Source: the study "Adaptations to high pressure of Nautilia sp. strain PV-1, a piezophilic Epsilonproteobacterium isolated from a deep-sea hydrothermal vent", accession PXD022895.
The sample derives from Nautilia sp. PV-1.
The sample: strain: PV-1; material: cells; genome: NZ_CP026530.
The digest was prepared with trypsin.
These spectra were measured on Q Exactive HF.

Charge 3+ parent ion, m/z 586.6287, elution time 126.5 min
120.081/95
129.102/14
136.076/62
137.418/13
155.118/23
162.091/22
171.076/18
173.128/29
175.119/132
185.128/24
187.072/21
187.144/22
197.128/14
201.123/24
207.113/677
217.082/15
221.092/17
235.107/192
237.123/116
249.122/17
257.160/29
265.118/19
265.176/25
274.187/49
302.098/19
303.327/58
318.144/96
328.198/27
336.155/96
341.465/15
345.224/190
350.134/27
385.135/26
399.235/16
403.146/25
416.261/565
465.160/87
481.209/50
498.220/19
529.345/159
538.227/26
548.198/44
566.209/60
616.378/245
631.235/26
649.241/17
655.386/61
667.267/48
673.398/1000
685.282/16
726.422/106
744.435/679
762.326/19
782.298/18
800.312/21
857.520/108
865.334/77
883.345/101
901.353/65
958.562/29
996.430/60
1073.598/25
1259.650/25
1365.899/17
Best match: SFTYGEDTLAGSIAAVR
Posterior probability: 99%
Competing matches: none
Calculated monoisotopic mass: 1756.8632 Da
Matched intensity: 92%
Cleavages seen: 14 of 16
Residues whose order the peaks leave open: S1-F2, G5-E6
Fragment annotation:
imm F 120.081
imm Y 136.076
internal-SI-CO 173.128
y1 175.119
internal-LA 185.128
internal-GE 187.072
internal-SI 201.123
a2 207.113
internal-DT 217.082
internal-YG 221.092
b2 235.107
internal-TY-CO 237.123
internal-FT 249.122
y2-NH3 257.160
internal-TY 265.118
y5²⁺ 265.176
y2 274.187
internal-GED 302.098
b3-H2O 318.144
y3-NH3 328.198
b3 336.155
y3 345.224
internal-YGE 350.134
y4-NH3 399.235
internal-GEDT 403.146
y4 416.261
internal-YGED 465.160
b4-H2O 481.209
y5 529.345
b5-H2O 538.227
y6 616.378
y7-H2O 655.386
b6-H2O 667.267
y7 673.398
b6 685.282
y8-H2O 726.422
y8 744.435
b7-H2O 782.298
b7 800.312
y9 857.520
b8-H2O 883.345
b8 901.353
y10 958.562
b9-H2O 996.430
y11 1073.598
y13 1259.650